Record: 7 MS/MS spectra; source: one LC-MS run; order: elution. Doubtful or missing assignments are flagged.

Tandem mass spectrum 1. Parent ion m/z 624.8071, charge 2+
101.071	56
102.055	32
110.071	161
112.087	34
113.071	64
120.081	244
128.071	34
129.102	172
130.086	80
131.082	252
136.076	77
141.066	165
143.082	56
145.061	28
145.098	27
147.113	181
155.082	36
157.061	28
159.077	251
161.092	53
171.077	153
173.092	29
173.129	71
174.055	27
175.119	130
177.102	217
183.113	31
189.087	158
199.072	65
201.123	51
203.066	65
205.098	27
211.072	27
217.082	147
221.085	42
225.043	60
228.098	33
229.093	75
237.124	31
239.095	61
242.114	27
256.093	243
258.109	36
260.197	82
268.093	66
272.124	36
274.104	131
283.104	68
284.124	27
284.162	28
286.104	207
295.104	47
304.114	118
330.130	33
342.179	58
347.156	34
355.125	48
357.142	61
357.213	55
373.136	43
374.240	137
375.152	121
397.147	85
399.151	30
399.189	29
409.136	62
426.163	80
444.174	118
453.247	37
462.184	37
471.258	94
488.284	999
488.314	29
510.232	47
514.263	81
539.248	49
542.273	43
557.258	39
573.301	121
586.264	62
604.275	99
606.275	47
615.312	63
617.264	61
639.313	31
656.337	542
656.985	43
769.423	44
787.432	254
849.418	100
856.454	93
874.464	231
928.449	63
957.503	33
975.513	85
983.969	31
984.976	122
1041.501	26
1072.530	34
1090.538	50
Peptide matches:
- GTDTSNKS[-18.0106]EISK (very weak, 15%)
- GTDTSNKSEIS[-18.0106]K (very weak, 15%)
- GTDTSNKSE[-18.0106]ISK (very weak, 10%)
- none of these (weak, 60%)
These differ only in where the modification sits.
Fragment annotation (best match): 102.055 [imm. E], 129.102 [y(1)-18], 130.086 [y(1)-17], 131.082 [a(2)], 141.066 [b(2)-18], 147.113 [y(1)], 159.077 [b(2)], 256.093 [b(3)-18], 274.104 [b(3)], 286.104 [internal DTS-18], 304.114 [internal DTS], 347.156 [a(4)], 357.142 [b(4)-18], 375.152 [b(4)], 399.189 [internal S[-18.0106]EIS], 444.174 [b(5)-18], 462.184 [b(5)], 769.423 [y(7)-18], 787.432 [y(7)], 856.454 [y(8)-18], 874.464 [y(8)], 957.503 [y(9)-18], 975.513 [y(9)], 1072.530 [y(10)-18], 1090.538 [y(10)]

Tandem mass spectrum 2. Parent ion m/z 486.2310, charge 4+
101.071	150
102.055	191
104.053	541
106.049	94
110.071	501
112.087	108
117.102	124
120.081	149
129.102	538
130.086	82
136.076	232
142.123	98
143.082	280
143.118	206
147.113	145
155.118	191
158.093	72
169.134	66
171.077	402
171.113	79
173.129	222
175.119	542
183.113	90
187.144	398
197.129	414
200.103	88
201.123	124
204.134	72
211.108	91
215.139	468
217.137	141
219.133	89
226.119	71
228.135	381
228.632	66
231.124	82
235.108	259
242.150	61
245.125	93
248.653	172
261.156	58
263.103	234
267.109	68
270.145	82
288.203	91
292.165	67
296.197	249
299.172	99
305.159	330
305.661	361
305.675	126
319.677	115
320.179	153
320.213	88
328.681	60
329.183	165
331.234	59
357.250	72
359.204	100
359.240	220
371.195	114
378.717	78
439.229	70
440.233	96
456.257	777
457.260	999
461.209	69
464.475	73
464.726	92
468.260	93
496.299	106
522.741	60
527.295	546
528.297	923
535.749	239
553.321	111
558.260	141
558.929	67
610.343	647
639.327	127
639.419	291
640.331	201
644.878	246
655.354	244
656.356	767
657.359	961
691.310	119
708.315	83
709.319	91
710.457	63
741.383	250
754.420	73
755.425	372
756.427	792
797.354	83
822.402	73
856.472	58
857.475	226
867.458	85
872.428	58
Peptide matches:
- [+26.0157]-SGVYKHEAGDMMGGHAIR (moderate, 80%)
- none of these (very weak, 20%)
Fragment annotation: 102.055 [imm. E], 104.053 [imm. M], 110.071 [imm. H], 112.087 [imm. R-17], 136.076 [imm. Y], 143.082 [a(2)], 158.093 [y(1)-17], 171.077 [b(2)], 175.119 [y(1)], 242.150 [a(3)], 248.653 [y(4)^2], 270.145 [b(3)], 288.203 [y(2)], 305.675 [y(6)^2], 359.240 [y(3)], 371.195 [y(7)^2], 461.209 [y(13)^3], 496.299 [y(4)], 522.741 [y(10)^2], 528.297 [internal VYKH], 535.749 [b(10)^2], 553.321 [y(5)], 558.260 [y(11)^2], 610.343 [y(6)], 691.310 [y(13)^2], 741.383 [y(7)], 872.428 [y(8)]

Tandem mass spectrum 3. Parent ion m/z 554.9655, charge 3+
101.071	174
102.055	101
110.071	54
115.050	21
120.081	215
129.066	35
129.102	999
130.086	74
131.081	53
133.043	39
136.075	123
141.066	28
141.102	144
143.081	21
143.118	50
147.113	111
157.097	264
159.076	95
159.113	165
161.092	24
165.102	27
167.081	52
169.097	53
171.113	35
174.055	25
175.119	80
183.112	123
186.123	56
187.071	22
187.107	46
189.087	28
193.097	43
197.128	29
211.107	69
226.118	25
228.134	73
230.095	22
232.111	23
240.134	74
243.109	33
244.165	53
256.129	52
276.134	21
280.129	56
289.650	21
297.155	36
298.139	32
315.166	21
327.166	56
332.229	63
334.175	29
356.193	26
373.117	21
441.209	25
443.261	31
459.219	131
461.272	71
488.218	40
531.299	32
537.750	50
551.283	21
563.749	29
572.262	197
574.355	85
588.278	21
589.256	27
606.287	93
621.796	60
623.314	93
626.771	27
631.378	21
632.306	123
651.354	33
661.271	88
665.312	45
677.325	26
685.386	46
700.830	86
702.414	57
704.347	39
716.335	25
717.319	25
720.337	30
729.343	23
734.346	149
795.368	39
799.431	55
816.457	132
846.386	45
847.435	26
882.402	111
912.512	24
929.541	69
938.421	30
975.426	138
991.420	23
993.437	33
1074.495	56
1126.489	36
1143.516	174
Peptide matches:
- [+57.0215]-KGTDFQLNQLEGKK (moderate, 65%)
- K[+57.0215]GTDFQLNQLEGKK (very weak, 5%)
- none of these (very weak, 30%)
These differ only in where the modification sits.
Fragment annotation (best match): 101.071 [imm. Q], 102.055 [imm. E], 120.081 [imm. F], 129.102 [y(1)-18], 130.086 [y(1)-17], 147.113 [y(1)], 186.123 [b(1)], 226.118 [b(2)-17], 297.155 [internal EGK-18], 315.166 [internal EGK], 327.166 [b(3)-17], 332.229 [y(3)], 356.193 [internal QLN], 441.209 [b(4)-18], 443.261 [y(4)-18], 459.219 [b(4)], 461.272 [y(4)], 574.355 [y(5)], 588.278 [b(5)-18], 589.256 [b(5)-17], 606.287 [b(5)], 685.386 [y(6)-17], 702.414 [y(6)], 716.335 [b(6)-18], 717.319 [b(6)-17], 734.346 [b(6)], 799.431 [y(7)-17], 816.457 [y(7)], 847.435 [b(7)], 912.512 [y(8)-17], 929.541 [y(8)]

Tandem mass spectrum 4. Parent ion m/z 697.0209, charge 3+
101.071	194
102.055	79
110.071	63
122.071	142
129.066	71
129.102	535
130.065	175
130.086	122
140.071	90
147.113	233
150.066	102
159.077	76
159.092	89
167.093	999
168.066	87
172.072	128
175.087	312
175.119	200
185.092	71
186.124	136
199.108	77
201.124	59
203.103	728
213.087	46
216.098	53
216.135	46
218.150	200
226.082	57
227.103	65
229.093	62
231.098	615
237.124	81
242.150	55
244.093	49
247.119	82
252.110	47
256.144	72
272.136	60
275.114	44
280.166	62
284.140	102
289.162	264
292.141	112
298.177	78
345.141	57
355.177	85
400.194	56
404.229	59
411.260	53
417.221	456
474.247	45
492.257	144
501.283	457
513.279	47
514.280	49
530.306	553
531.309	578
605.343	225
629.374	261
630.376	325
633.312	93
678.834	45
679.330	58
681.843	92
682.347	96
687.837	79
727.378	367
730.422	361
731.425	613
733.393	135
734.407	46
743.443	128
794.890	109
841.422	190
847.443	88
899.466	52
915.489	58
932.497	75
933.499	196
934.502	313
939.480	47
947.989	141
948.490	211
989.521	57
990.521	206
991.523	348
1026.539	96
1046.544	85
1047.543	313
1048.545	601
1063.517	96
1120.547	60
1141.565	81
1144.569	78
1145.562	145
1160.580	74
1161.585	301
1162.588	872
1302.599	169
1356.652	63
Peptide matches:
- H[+57.0215]PTVLQNTDGKNPEPWAK (strong, 85%)
- none of these (very weak, 15%)
Formula: C92H141N27O29
Theoretical neutral mass: 2088.0389 Da
Taxon: Mus musculus
Fragment annotation: 101.071 [imm. Q], 102.055 [imm. E], 110.071 [imm. H], 129.102 [y(1)-18], 130.086 [y(1)-17], 147.113 [y(1)], 159.092 [imm. W], 167.093 [a(1)], 201.124 [y(2)-17], 218.150 [y(2)], 280.166 [internal PTV-18], 292.141 [b(2)], 298.177 [internal PTV], 355.177 [internal PWA], 404.229 [y(3)], 411.260 [internal PTVL], 474.247 [b(4)-18], 492.257 [b(4)], 501.283 [y(4)], 605.343 [b(5)], 678.834 [y(12)^2], 679.330 [y(12)^2+i], 681.843 [b(12)^2], 682.347 [b(12)^2+i], 727.378 [y(6)], 733.393 [b(6)], 794.890 [b(14)^2], 841.422 [y(7)], 847.443 [b(7)], 899.466 [y(16)^2], 939.480 [y(17)-17^2], 947.989 [y(17)^2], 948.490 [b(8)], 1026.539 [y(9)], 1063.517 [b(9)], 1120.547 [b(10)], 1141.565 [y(10)], 1356.652 [y(12)]

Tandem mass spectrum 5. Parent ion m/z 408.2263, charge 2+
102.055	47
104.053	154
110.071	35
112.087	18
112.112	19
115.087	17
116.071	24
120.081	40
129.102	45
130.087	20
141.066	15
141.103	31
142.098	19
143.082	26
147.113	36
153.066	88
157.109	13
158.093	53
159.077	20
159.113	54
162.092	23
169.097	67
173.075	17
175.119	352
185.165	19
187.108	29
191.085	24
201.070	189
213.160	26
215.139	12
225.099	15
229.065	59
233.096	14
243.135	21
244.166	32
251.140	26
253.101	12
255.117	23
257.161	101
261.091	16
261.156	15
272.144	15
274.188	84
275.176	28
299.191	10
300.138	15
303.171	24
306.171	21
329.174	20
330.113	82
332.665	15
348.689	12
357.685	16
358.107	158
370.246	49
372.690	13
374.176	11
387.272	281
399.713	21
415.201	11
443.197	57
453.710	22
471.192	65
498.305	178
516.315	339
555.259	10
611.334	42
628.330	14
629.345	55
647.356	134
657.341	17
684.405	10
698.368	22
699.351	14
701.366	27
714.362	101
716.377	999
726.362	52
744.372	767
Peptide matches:
- VS[-18.0106]MELVR (moderate, 80%)
- VSME[-18.0106]LVR (very weak, 5%)
These differ only in where the modification sits.
Taxon: Mus musculus
Fragment annotation (best match): 102.055 [imm. E], 104.053 [imm. M], 112.087 [imm. R-17], 141.103 [a(2)], 157.109 [y(1)-18], 158.093 [y(1)-17], 169.097 [b(2)], 173.075 [internal S[-18.0106]M-28], 175.119 [y(1)], 185.165 [internal LV-28], 201.070 [internal S[-18.0106]M], 213.160 [internal LV], 215.139 [internal EL-28], 233.096 [internal ME-28], 243.135 [internal EL], 257.161 [y(2)-17], 261.091 [internal ME], 272.144 [a(3)], 274.188 [y(2)], 300.138 [b(3)], 330.113 [internal S[-18.0106]ME], 370.246 [y(3)-17], 374.176 [internal MEL], 387.272 [y(3)], 399.713 [precursor-17^2], 443.197 [internal S[-18.0106]MEL], 498.305 [y(4)-18], 516.315 [y(4)], 629.345 [y(5)-18], 647.356 [y(5)], 698.368 [y(6)-18], 699.351 [y(6)-17], 716.377 [y(6)]

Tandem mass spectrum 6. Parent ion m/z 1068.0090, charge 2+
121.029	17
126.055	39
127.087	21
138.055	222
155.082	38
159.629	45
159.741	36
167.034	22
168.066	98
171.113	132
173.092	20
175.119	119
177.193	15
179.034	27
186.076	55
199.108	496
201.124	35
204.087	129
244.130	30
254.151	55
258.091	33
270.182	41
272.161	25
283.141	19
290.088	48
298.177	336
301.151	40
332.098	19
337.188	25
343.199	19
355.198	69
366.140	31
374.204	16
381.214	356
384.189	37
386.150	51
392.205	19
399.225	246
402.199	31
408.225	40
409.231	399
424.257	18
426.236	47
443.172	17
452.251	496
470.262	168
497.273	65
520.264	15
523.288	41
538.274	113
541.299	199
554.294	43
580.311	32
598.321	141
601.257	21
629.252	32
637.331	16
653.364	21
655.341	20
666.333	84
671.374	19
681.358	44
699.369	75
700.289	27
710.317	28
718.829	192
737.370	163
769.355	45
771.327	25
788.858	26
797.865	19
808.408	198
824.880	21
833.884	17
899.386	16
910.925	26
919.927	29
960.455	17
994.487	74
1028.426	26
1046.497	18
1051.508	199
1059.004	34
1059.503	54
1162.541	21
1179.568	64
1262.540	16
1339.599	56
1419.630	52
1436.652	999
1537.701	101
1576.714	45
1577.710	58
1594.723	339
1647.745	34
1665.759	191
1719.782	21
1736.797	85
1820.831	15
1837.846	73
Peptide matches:
- [+26.0157]-TAVTAAGTPC[+57.0215]QGWAAQEPHR (strong, 90%)
Theoretical neutral mass: 2134.0014 Da
Taxon: Mus musculus
Fragment annotation: 155.082 [internal TA-18], 171.113 [a(2)], 173.092 [internal TA], 175.119 [y(1)], 199.108 [b(2)], 201.124 [internal VT], 244.130 [internal TAA], 254.151 [internal AVT-18], 258.091 [internal PC[+57.0215]], 270.182 [a(3)], 272.161 [internal AVT], 298.177 [b(3)], 301.151 [internal TAAG], 343.199 [internal AVTA], 381.214 [b(4)-18], 386.150 [internal PC[+57.0215]Q], 392.205 [y(3)-17], 399.225 [b(4)], 409.231 [y(3)], 443.172 [internal PC[+57.0215]QG], 452.251 [b(5)-18], 470.262 [b(5)], 520.264 [y(4)-18], 523.288 [b(6)-18], 538.274 [y(4)], 541.299 [b(6)], 580.311 [b(7)-18], 598.321 [b(7)], 629.252 [internal PC[+57.0215]QGW], 666.333 [y(5)], 671.374 [a(8)], 681.358 [b(8)-18], 699.369 [b(8)], 700.289 [internal PC[+57.0215]QGWA], 710.317 [y(12)-17^2], 718.829 [y(12)^2], 737.370 [y(6)], 769.355 [y(13)^2], 788.858 [y(14)-18^2], 797.865 [y(14)^2], 808.408 [y(7)], 960.455 [y(18)-17^2], 994.487 [y(8)], 1051.508 [y(9)], 1059.004 [precursor-18^2], 1059.503 [precursor-17^2], 1162.541 [y(10)-17], 1179.568 [y(10)], 1339.599 [y(11)], 1419.630 [y(12)-17], 1436.652 [y(12)], 1537.701 [y(13)], 1576.714 [y(14)-18], 1577.710 [y(14)-18+i], 1594.723 [y(14)], 1647.745 [y(15)-18], 1665.759 [y(15)], 1719.782 [y(16)-17], 1736.797 [y(16)], 1820.831 [y(17)-17], 1837.846 [y(17)]

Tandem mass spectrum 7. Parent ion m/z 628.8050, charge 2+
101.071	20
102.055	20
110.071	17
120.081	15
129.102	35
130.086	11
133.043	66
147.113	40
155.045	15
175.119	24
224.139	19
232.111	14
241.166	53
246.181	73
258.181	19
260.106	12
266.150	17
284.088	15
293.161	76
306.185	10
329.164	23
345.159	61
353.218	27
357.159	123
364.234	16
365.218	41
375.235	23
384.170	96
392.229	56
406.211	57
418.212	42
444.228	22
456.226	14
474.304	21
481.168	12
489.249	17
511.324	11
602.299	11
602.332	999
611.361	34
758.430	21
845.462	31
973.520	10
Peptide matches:
- GN[-17.0265]EQSFHVSLR (weak, 40%)
- none of these (weak, 60%)
Fragment annotation: 101.071 [imm. Q], 102.055 [imm. E], 110.071 [imm. H], 120.081 [imm. F], 155.045 [b(2)], 175.119 [y(1)], 284.088 [b(3)], 306.185 [y(5)^2], 375.235 [y(3)], 474.304 [y(4)], 481.168 [b(5)-18], 611.361 [y(5)], 758.430 [y(6)], 845.462 [y(7)], 973.520 [y(8)]

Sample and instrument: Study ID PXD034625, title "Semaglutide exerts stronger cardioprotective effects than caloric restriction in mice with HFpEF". Species of origin: Mus musculus. Proteins were proteolysed with trypsin. The spectra were recorded with HCD fragmentation.